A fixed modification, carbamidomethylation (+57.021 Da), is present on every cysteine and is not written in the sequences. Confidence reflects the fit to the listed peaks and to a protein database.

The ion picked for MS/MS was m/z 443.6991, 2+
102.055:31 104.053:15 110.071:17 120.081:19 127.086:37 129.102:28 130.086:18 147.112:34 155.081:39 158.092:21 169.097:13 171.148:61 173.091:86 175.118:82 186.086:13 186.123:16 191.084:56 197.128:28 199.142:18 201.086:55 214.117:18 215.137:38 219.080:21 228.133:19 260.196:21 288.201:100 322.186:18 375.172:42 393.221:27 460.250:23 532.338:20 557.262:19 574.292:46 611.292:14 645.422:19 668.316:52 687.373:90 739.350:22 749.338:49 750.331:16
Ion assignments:
- 175.12: y1
- 322.19: y2
- 393.22: y3
- 611.29: y5
- 668.32: y6
- 739.35: y7
- 219.08: b2
- 158.09: y1-17
- 155.08: b2-64
- 191.08: a2
- 104.05: imm(M)
- 120.08: imm(F)
Shortlist: {"M(ox)AGSMAFR": "99%"}
PTMs: oxidation on M1 | Molecular formula: C36H59N11O11S2 | Mass error: -0.1 ppm | Bond coverage: 6 of 7 | Observed mass: 885.384 Da | Order not fixed by the main ion series: S4-M5

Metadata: Digestion of the proteins employed trypsin. The fragmentation method was HCD, and the measurements were made on Q Exactive.